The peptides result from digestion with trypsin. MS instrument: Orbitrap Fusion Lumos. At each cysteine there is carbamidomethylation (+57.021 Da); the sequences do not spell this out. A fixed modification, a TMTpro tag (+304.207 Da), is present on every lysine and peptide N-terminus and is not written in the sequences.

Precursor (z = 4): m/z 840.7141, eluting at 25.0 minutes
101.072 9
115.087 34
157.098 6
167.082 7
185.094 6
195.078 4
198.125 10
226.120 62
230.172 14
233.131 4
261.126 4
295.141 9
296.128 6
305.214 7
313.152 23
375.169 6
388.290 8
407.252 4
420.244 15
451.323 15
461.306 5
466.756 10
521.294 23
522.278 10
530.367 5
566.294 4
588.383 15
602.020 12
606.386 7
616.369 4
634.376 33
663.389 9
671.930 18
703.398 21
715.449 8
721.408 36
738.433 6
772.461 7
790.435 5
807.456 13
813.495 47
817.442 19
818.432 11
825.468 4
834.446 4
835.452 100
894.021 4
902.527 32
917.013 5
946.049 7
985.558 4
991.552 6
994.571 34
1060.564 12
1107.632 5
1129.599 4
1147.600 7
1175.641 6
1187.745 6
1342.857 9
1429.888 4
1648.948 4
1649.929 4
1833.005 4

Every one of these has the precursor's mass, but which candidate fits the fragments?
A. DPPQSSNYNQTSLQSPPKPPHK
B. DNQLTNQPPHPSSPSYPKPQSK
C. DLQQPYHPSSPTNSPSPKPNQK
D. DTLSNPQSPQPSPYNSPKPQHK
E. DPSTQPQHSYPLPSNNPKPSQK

Answer: D
Matched b and y ions: 3 for A, 2 for B, 2 for C, 20 for D and 2 for E.

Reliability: 99%
Labelled peaks: 451.323: y1, 588.383: y2, 813.495: y4, 407.252: y4++, 1342.857: y6, 671.930: y6++, 1429.888: y7, 715.449: y7++, 902.527: y10++, 602.020: y10+++, 946.049: y11++, 994.571: y12++, 663.389: y12+++, 420.244: b1, 521.294: b2, 634.376: b3, 721.408: b4, 835.452: b5, 1060.564: b7, 1147.600: b8, 894.021: y10-NH3++, 985.558: y12-H2O++, 616.369: b3-H2O, 703.398: b4-H2O, 817.442: b5-H2O, 818.432: b5-NH3, 1129.599: b8-H2O, 606.386: a3, 807.456: a5, 157.098: int SP-CO, 167.082: int SP-H2O, 185.094: int SP, 198.125: int PQ-CO, 226.120: int PQ, 233.131: int PY-CO, 261.126: int PY, 295.141: int PQS-H2O, 313.152: int PQS, 375.169: int PYN, 530.367: int PK, 101.072: imm. Q, 305.214: tag ion